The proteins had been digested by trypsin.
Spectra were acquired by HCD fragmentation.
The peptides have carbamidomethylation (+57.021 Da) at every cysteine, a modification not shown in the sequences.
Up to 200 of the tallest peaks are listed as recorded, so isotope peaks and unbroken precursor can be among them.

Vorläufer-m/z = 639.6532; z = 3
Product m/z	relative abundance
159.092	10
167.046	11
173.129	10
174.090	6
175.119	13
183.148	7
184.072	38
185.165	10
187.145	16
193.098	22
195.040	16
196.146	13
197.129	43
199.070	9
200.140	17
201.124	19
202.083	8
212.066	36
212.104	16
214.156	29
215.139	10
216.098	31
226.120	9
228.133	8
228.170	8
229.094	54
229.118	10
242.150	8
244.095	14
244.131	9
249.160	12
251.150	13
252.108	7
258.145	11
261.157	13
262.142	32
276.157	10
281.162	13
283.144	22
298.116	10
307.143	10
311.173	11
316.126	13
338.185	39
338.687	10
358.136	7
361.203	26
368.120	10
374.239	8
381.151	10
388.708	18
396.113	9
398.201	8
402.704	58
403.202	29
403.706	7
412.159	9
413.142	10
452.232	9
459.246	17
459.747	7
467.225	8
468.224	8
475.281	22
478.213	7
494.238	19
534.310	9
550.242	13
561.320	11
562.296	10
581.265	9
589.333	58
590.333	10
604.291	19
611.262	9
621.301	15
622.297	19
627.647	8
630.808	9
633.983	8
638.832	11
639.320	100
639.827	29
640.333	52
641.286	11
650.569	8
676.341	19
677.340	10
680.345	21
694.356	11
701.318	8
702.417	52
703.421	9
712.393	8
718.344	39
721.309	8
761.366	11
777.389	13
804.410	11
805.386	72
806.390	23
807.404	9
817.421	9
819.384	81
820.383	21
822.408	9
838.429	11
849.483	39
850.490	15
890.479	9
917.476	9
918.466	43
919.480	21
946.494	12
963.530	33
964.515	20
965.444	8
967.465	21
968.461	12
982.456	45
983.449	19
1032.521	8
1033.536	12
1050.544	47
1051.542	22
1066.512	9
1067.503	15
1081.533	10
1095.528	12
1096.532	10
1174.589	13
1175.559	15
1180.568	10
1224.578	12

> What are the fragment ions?
y2 = 262.142 | y3 = 361.203 | y5 = 604.291 | y6 = 718.344 | y7 = 819.384 | y8 = 982.456 | y9 = 1095.528 | y10 = 1224.578 | b2 = 242.150 | b7 = 822.408 | y2-18 = 244.131 | y6-17 = 701.318 | b3-18 = 311.173 | b5-18 = 561.320 | b5-17 = 562.296 | b5-18(2+) = 281.162 | b6-17 = 676.341 | b6-18(2+) = 338.185 | b7-18 = 804.410 | b7-17 = 805.386 | b7-18(2+) = 402.704 | b8-18 = 917.476 | b8-17 = 918.466 | b8-18(2+) = 459.246 | b9-17 = 1081.533 | a2 = 214.156 | p-17(3+) = 633.983 | int(NEN) = 358.136 | int(HNE) = 381.151 | int(IHNE) = 494.238 | b6-18(2+) 13C = 338.687 | b7-18(2+) 13C = 403.202 | b7-18(2+) 13C2 = 403.706 | b8-18(2+) 13C = 459.747 | b6-17 13C = 677.340 | b7-17 13C = 806.390 | y7 13C = 820.383 | y9 13C = 1096.532

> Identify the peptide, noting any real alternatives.
QLSIHNELYTNENVDK (95%)

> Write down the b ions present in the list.
b2 and b7.

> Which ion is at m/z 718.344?
m/z: 718.344 | Ion: y6 | Description: the last 6 residues (NENVDK), charge 1+

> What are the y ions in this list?
y2, y3, y5, y6, y7, y8, y9 and y10.

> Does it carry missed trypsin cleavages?
Count: 0.